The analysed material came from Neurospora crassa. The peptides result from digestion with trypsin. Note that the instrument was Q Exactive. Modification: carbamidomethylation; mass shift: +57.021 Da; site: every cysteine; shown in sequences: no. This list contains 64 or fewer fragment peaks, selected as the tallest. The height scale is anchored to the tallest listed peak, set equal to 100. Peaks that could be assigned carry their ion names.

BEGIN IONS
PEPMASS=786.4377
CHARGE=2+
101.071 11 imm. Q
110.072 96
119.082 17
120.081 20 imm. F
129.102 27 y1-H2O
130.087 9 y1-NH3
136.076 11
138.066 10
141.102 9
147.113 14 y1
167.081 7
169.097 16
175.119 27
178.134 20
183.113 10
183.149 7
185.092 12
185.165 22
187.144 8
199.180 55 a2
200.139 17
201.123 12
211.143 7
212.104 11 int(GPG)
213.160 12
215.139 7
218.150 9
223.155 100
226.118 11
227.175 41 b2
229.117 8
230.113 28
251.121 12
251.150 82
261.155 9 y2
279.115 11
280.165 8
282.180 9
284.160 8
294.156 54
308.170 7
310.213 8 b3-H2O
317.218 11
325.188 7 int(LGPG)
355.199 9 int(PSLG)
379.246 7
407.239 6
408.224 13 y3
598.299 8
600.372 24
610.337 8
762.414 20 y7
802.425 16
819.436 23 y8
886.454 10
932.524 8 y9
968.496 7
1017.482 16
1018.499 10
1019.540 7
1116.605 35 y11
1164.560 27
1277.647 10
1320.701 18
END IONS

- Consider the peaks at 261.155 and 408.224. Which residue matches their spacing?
  The difference is 147.069, which corresponds to phenylalanine (F), residue mass 147.068.

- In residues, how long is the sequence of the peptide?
  Length: 15 residues.

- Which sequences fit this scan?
  LITQPSLGPGSIFNK [good]

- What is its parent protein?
  Uncharacterized protein (NCU09658, Q7S265), residues 168 to 182.

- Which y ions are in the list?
  y1, y2, y3, y7, y8, y9 and y11.

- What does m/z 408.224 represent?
  That peak, m/z 408.224, is y3: the last 3 residues (FNK), charge 1+.